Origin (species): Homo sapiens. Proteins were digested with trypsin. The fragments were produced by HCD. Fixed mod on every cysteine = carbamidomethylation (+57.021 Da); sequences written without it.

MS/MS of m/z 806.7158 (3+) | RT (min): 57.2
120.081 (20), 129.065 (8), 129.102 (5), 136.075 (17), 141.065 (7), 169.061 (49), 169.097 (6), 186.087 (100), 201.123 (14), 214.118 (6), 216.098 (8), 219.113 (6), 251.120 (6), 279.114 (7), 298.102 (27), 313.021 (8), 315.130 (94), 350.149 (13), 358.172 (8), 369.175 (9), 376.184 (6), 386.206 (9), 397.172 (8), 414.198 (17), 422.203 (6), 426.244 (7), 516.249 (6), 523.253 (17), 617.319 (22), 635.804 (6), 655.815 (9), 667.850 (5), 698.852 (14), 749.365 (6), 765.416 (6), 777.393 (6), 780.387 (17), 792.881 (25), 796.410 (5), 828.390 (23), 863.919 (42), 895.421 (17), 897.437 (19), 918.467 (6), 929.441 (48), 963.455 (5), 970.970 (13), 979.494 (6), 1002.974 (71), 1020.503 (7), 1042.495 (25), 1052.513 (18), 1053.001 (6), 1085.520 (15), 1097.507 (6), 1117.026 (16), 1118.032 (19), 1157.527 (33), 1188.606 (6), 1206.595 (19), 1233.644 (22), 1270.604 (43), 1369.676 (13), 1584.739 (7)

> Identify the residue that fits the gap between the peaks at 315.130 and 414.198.
Difference 99.068, in line with valine (V) (residue mass 99.068).

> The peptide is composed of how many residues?
The peptide is 21 residues long.

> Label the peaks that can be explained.
186.087 = b2, 315.130 = b3, 1002.974 = y17++, 169.061 = b2-NH3, 929.441 = y16++, 1270.604 = y10, 863.919 = y15++, 1157.527 = y9, 298.102 = b3-NH3, 792.881 = y13++, 1042.495 = y8, 828.390 = y14++, 120.081 = Imm-F, 1206.595 = y10-CH4SO, 897.437 = y16-CH4SO++, 1052.513 = y18++, 895.421 = y7, 780.387 = y6, 523.253 = y4, 414.198 = b4, 1117.026 = y19++, 1369.676 = y11, 970.970 = y17-CH4SO++, 386.206 = a4, 397.172 = b4-NH3, 216.098 = internal-SQ, 358.172 = internal-AASQ, 1584.739 = y13, 279.114 = internal-FM, 1020.503 = y18-CH4SO++, 422.203 = y3, 749.365 = y12++, 251.120 = internal-FM-CO, 376.184 = internal-EVF, 635.804 = y10++, 129.102 = y1-H2O

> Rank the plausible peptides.
1) GQEVFMAASQVLDFDEKTM(ox)QK (prob. 99%)

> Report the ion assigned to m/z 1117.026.
m/z 1117.026 corresponds to y19++, i.e. the last 19 residues (EVFMAASQVLDFDEKTMQK), charge 2+.

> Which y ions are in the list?
y3, y4, y6, y7, y8, y9, y10, y11, y12, y13, y14, y15, y16, y17, y18 and y19.

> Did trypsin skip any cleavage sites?
It contains 1, located after K17.